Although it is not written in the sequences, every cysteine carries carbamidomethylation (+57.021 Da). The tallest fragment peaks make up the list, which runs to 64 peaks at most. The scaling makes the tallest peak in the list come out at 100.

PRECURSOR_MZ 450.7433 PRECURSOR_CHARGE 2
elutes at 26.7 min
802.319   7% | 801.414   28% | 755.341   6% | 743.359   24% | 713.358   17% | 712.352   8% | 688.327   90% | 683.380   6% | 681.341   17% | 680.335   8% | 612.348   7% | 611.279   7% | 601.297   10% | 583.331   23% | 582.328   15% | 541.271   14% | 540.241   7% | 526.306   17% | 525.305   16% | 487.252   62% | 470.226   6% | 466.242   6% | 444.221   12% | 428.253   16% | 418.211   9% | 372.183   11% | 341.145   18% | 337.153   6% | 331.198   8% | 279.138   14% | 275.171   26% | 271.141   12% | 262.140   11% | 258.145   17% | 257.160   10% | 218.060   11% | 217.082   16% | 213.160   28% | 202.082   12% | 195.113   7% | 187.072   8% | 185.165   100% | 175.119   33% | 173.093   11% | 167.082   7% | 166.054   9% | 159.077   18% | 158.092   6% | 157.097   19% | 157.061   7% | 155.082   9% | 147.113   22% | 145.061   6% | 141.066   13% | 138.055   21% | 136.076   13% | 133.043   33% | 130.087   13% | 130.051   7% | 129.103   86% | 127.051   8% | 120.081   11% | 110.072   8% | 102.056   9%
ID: VLSNPDQK
Confidence in the match: near certain, 99%
Intensity explained: 47%; Cleavages seen: 6 of 7
Fragment assignments: a2 (185.17); y6 (688.33); y1-18 (129.10); y4 (487.25); b2 (213.16); y7 (801.41); y2 (275.17); y1 (147.11); int. PDQ (341.15); y2-17 (258.15); y1-17 (130.09); y3-18 (372.18); y5 (601.30); y2-18 (257.16); y4-17 (470.23)

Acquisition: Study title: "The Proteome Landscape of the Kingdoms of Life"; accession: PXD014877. Sample details: organism: Gallus gallus; fraction: high-pH fraction 7. Protease for the digest: trypsin. Fragmentation: HCD; instrument: Q Exactive.